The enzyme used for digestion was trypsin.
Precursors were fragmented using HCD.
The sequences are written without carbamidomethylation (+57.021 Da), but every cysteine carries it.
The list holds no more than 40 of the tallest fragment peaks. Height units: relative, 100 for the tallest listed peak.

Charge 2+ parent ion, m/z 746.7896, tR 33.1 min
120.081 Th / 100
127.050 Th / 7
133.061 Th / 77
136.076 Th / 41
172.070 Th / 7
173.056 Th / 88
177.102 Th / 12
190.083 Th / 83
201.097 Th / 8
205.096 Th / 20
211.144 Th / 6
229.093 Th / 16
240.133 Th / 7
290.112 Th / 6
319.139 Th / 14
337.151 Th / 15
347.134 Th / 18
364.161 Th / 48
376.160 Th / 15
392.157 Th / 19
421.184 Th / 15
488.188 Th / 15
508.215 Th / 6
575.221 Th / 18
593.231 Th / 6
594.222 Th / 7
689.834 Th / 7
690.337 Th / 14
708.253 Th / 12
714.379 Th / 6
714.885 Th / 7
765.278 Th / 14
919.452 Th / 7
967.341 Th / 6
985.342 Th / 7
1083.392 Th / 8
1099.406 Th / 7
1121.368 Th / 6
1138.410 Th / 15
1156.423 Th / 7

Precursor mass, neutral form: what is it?
Computed: 1491.565 Da. Method: (m/z − 1.00728) × 2.

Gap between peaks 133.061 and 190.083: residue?
They sit 57.022 apart, and that matches glycine (G) (residue mass 57.021).

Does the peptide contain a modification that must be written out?
None.

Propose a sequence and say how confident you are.
GGGGYGGSGDGYNGFGN 0.99

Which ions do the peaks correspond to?
120.081 = imm F; 133.061 = y1; 136.076 = imm Y; 172.070 = b3; 173.056 = y2-17; 177.102 = int(GF-28); 190.083 = y2; 201.097 = a4; 205.096 = int(GF); 229.093 = b4; 319.139 = y3-18; 337.151 = y3; 364.161 = a5; 376.160 = y4-18; 392.157 = b5; 488.188 = b7-18; 508.215 = y5; 575.221 = b8-18; 593.231 = b8; 765.278 = b10; 1099.406 = b13; 1138.410 = b14-18; 1156.423 = b14